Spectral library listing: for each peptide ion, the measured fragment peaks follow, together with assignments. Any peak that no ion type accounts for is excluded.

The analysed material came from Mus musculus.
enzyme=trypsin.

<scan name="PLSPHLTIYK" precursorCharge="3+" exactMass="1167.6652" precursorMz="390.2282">
<msms>
<p mz="110.07" I="90" label="H immonium"/>
<p mz="129.10" I="85" label="y1-H2O"/>
<p mz="130.09" I="57" label="y1-NH3"/>
<p mz="136.08" I="100" label="Y immonium"/>
<p mz="147.11" I="64" label="y1"/>
<p mz="157.10" I="7" label="SP-CO internal"/>
<p mz="173.13" I="20" label="LS-CO internal"/>
<p mz="183.15" I="70" label="a2"/>
<p mz="185.09" I="9" label="SP internal"/>
<p mz="187.14" I="14" label="LT-CO internal"/>
<p mz="201.12" I="13" label="LS internal"/>
<p mz="207.12" I="12" label="PH-CO internal"/>
<p mz="211.14" I="22" label="b2"/>
<p mz="215.14" I="32" label="LT internal"/>
<p mz="223.15" I="9" label="HL-CO internal"/>
<p mz="235.12" I="29" label="PH internal"/>
<p mz="251.15" I="15" label="HL internal"/>
<p mz="266.65" I="36" label="b5^2"/>
<p mz="292.16" I="9" label="y2-H2O"/>
<p mz="298.18" I="14" label="b3"/>
<p mz="310.18" I="65" label="y2"/>
<p mz="322.15" I="8" label="SPH internal"/>
<p mz="323.19" I="12" label="b6^2"/>
<p mz="352.20" I="8" label="HLT internal"/>
<p mz="364.71" I="38" label="b7-H2O^2"/>
<p mz="373.71" I="30" label="b7^2"/>
<p mz="387.73" I="62" label="y6^2"/>
<p mz="395.23" I="8" label="b4"/>
<p mz="423.26" I="9" label="y3"/>
<p mz="427.25" I="9" label="y7-H2O^2"/>
<p mz="435.23" I="8" label="LSPH internal"/>
<p mz="436.25" I="61" label="y7^2"/>
<p mz="479.77" I="12" label="y8^2"/>
<p mz="504.29" I="7" label="a5"/>
<p mz="524.31" I="37" label="y4"/>
<p mz="532.29" I="25" label="b5"/>
<p mz="637.39" I="35" label="y5"/>
<p mz="728.41" I="8" label="b7-H2O"/>
<p mz="774.45" I="20" label="y6"/>
<p mz="871.51" I="16" label="y7"/>
</msms>
</scan>
Match probability: 0.99